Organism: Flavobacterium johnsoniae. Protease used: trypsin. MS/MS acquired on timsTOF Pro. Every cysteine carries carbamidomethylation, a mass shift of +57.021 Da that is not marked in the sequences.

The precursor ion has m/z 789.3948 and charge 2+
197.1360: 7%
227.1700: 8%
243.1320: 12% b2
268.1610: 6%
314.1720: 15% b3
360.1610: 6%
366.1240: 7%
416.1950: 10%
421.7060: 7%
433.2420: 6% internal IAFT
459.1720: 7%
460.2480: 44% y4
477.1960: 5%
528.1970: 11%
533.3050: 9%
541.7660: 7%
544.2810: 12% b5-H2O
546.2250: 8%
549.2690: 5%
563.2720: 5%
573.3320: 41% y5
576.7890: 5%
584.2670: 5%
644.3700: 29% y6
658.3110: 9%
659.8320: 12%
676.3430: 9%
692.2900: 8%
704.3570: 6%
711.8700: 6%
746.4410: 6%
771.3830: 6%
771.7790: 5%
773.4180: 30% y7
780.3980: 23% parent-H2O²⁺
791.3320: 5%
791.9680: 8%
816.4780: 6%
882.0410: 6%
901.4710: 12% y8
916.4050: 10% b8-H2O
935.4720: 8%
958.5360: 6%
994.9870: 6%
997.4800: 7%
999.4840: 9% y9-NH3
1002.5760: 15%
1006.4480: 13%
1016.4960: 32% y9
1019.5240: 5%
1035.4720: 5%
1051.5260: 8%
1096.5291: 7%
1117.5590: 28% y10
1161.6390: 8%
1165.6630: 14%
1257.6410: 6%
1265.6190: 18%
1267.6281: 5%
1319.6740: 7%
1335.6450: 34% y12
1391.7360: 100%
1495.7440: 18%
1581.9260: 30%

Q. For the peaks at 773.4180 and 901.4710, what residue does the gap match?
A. The residue mass of glutamine (Q) is 128.0586, which matches the gap of 128.0530.

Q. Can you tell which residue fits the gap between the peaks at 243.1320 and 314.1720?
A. They sit 71.0400 apart, and that matches alanine (A) (residue mass 71.0371).

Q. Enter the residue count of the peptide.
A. 14 amino acid residues.

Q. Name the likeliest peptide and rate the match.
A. EIAFTDQEALGDLR
How sure: 0.99

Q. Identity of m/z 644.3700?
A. Peak at m/z 644.3700, assigned y6: the last 6 residues (ALGDLR), charge 1+.

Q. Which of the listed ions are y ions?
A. y4, y5, y6, y7, y8, y9, y10 and y12.